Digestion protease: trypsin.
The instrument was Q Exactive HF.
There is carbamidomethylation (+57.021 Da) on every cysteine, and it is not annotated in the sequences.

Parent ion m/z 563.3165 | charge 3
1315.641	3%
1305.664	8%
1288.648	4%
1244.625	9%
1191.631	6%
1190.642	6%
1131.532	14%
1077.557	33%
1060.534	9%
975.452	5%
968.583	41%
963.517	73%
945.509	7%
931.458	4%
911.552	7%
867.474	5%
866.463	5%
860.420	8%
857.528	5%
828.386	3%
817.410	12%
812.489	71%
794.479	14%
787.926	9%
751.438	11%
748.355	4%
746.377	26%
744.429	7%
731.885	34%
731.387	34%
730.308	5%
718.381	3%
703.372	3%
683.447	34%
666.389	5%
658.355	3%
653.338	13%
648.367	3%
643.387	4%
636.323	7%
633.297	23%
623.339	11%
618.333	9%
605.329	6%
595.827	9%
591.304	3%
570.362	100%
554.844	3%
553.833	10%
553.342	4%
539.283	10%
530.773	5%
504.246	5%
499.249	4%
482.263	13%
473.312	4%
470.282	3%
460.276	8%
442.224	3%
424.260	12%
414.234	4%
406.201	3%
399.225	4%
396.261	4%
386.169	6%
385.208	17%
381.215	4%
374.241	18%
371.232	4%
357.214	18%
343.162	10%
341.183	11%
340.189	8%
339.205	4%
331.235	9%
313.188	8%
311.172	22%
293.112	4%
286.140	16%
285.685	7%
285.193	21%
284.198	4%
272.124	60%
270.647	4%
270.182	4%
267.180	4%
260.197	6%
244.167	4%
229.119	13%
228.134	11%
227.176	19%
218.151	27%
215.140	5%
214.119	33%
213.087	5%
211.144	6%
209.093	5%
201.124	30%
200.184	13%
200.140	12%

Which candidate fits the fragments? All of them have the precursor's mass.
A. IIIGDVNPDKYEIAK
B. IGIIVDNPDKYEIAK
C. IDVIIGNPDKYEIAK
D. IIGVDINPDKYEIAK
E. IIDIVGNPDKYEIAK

Candidate D, IIGVDINPDKYEIAK. b and y ions matched in the spectrum: 13 for A, 12 for B, 12 for C, 18 for D and 13 for E.

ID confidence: very high
Labelled peaks:
* 963.517 = y_8
* 272.124 = int(GVD)
* 731.885 = y_13^2 iso1
* 731.387 = y_13^2
* 1077.557 = y_9
* 201.124 = y_2-NH3
* 218.151 = y_2
* 746.377 = int(PDKYEI)
* 227.176 = b_2
* 385.208 = int(IGVD)
* 482.263 = y_8^2
* 653.338 = y_11^2
* 200.140 = y_2-H2O
* 341.183 = int(PDK)
* 623.339 = y_5
* 751.438 = y_6
* 539.283 = y_9^2
* 343.162 = int(DIN)
* 1060.534 = y_9-NH3
* 787.926 = y_14^2
* 595.827 = y_10^2
* 331.235 = y_3
* 460.276 = y_4
* 1305.664 = y_11
* 945.509 = y_8-H2O
* 1190.642 = y_10
* 605.329 = y_5-H2O
* 530.773 = y_9-NH3^2
* 866.463 = y_7
* 504.246 = int(PDKY)
* 1288.648 = y_11-NH3
* 270.182 = int(IGV)
* 284.198 = b_3
* 406.201 = int(YEI)
Apparently also in the isolation window: GVGVELPVNLK, charge 2, m/z 562.84; its peaks: b_3 214.119, y_2 260.197, b_4 313.188, y_3 374.241, y_4 473.312, y_5 570.362, y_6 683.447, y_7 812.489, y_8 911.552, y_9 968.583